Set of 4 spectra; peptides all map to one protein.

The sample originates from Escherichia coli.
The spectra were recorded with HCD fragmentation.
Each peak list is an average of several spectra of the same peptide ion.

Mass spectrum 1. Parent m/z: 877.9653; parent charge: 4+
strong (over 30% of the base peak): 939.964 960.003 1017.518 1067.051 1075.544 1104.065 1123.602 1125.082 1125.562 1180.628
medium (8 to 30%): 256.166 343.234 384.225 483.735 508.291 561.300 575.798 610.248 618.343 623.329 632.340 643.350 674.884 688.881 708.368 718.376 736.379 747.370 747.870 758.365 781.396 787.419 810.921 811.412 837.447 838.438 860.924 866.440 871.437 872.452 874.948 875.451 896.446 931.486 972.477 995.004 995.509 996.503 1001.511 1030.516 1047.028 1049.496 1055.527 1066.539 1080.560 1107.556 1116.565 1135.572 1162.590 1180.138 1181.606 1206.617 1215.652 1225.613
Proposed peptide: HGTQGEKLDLALLVDGLQAEREQGITIDVAYR [99%]
Marked peaks: 483.74 [b(9)(2+)]; 508.29 [y(4)]; 575.80 [b(11)(2+)]; 610.25 [b(6)]; 632.34 [b(12)(2+)]; 688.88 [b(13)(2+)]; 787.42 [b(15)-NH3(2+)]; 810.92 [y(14)(2+)]; 811.41 [y(14)(2+)+i]; 837.45 [y(7)]; 838.44 [y(7)+i]; 866.44 [y(15)-NH3(2+)]; 874.95 [y(15)(2+)]; 875.45 [y(15)(2+)+i]; 931.49 [y(16)(2+)]; 960.00 [y(17)(2+)]; 1017.52 [y(18)(2+)]; 1067.05 [y(19)(2+)]; 1123.60 [y(20)(2+)]; 1180.14 [y(21)(2+)]; 1180.63 [y(21)(2+)+i]; 1215.65 [y(22)(2+)]

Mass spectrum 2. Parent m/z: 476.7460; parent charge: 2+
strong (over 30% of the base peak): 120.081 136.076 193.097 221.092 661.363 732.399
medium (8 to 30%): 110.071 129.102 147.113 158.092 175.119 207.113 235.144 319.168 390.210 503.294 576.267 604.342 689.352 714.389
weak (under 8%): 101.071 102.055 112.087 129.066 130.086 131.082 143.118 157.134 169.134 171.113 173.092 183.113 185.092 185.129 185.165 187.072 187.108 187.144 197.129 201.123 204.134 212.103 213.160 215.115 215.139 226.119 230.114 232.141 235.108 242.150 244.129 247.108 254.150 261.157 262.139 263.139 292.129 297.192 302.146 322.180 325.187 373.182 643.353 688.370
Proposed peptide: GYAGTLASGR [99%]
Marked peaks: 101.07 [internal AG-CO]; 112.09 [imm R-NH3]; 129.07 [internal AG]; 136.08 [imm Y]; 157.13 [internal LA-CO]; 158.09 [y(1)-NH3]; 175.12 [y(1)]; 185.13 [internal LA]; 187.14 [internal TL-CO]; 193.10 [a(2)]; 197.13 [internal TL-H2O]; 207.11 [internal YA-CO]; 212.10 [internal AGT-H2O]; 215.12 [y(2)-NH3]; 215.14 [internal TL]; 221.09 [b(2)]; 230.11 [internal AGT]; 232.14 [y(2)]; 235.11 [internal YA]; 292.13 [b(3)]; 302.15 [y(3)-NH3]; 322.18 [y(7)-H2O(2+)]; 373.18 [y(4)-NH3]; 390.21 [y(4)]; 503.29 [y(5)]; 604.34 [y(6)]; 643.35 [y(7)-H2O]; 661.36 [y(7)]; 714.39 [y(8)-H2O]; 732.40 [y(8)]

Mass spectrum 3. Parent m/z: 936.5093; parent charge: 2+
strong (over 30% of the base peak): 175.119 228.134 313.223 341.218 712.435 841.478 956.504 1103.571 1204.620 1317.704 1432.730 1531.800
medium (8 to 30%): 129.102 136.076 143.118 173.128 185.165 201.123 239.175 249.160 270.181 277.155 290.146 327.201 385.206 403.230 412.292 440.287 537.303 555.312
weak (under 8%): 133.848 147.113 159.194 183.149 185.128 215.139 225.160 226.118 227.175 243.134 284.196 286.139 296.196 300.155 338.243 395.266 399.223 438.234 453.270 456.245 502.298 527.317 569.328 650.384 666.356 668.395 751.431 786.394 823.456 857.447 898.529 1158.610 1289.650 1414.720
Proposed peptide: GIGLVDLTFDEPLVLDR [99%]
Marked peaks: 143.12 [a(2)]; 175.12 [y(1)]; 215.14 [internal LT]; 228.13 [b(3)]; 270.18 [internal GLV]; 284.20 [internal IGL]; 290.15 [y(2)]; 313.22 [a(4)]; 341.22 [b(4)]; 385.21 [internal GLVD]; 403.23 [y(3)]; 412.29 [a(5)]; 440.29 [b(5)]; 502.30 [y(4)]; 527.32 [a(6)]; 537.30 [b(6)-H2O]; 555.31 [b(6)]; 650.38 [b(7)-H2O]; 668.40 [b(7)]; 712.44 [y(6)]; 751.43 [b(8)-H2O]; 841.48 [y(7)]; 956.50 [y(8)]; 1103.57 [y(9)]; 1204.62 [y(10)]; 1317.70 [y(11)]; 1414.72 [y(12)-H2O]; 1432.73 [y(12)]; 1531.80 [y(13)]

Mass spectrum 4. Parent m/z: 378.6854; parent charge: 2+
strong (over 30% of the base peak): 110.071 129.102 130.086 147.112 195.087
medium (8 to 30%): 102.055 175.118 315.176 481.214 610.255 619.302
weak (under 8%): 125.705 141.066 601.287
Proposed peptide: HGTQGEK [99%]
Marked peaks: 102.06 [imm E]; 110.07 [imm H]; 129.10 [y(1)-H2O]; 130.09 [y(1)-NH3]; 147.11 [y(1)]; 195.09 [b(2)]; 481.21 [b(5)]; 601.29 [y(6)-H2O]; 610.26 [b(6)]; 619.30 [y(6)]

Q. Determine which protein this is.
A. Sulfate adenylyltransferase subunit 1 (cysN, P23845).

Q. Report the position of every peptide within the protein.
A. HGTQGEK (69-75), HGTQGEKLDLALLVDGLQAEREQGITIDVAYR (69-100), GYAGTLASGR (262-271), GIGLVDLTFDEPLVLDR (392-408).

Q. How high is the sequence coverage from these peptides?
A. 12% (59 of 475 residues).